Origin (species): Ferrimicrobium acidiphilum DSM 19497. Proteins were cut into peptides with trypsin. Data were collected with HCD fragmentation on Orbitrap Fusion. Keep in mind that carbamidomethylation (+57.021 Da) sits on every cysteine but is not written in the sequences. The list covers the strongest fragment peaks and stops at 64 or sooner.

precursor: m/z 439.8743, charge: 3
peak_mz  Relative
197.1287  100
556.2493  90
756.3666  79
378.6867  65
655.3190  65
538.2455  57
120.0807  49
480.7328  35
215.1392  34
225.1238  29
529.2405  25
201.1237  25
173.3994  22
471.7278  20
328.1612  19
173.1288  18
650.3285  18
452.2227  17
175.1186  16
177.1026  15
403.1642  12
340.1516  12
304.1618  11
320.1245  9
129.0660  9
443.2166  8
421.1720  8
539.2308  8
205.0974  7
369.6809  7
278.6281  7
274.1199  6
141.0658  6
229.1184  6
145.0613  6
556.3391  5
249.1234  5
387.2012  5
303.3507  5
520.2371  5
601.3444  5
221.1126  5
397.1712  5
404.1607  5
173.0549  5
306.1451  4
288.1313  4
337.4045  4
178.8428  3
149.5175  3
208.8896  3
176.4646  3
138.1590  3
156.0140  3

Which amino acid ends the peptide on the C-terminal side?
Arginine (R)

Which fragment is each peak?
[(120.08, "Imm-F"), (145.06, "int(DG-CO)"), (173.05, "int(DG)"), (173.13, "int(TV-CO)"), (175.12, "y1"), (177.10, "int(GF-CO)"), (201.12, "int(TV)"), (205.10, "int(GF)"), (215.14, "a2"), (221.11, "y3++"), (225.12, "b2-H2O"), (229.12, "int(LD)"), (249.12, "int(FT)"), (278.63, "y4++"), (304.16, "y2"), (306.15, "int(GFT)"), (320.12, "int(DGF)"), (328.16, "y5++"), (340.15, "b3-H2O"), (369.68, "y6-H2O++"), (378.69, "y6++"), (397.17, "b4-H2O"), (421.17, "int(DGFT)"), (443.22, "y7-H2O++"), (452.22, "y7++"), (471.73, "y8-H2O++"), (480.73, "y8++"), (529.24, "y9-H2O++"), (538.25, "y9++"), (556.25, "y4"), (655.32, "y5"), (756.37, "y6")]

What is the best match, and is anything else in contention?
ELDGFTVDHQ(deam)R, probability 0.99

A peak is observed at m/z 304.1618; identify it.
The m/z 304.1618 peak is y2, meaning the last 2 residues (QR), charge 1+.